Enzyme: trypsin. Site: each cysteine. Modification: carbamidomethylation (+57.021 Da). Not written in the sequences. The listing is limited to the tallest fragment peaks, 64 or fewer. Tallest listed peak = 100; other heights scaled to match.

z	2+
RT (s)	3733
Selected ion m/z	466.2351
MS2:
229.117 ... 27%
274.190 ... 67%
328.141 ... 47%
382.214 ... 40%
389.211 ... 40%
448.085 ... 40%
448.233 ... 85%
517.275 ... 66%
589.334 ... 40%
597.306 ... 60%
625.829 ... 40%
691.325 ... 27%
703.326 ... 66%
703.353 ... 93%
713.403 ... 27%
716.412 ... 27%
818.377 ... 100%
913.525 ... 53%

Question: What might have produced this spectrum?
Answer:
1. IDWQDVR (confidence 99%)

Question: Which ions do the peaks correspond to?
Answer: b2 at 229.117, y2 at 274.190, y3 at 389.211, y4 at 517.275, y5 at 703.353, y6 at 818.377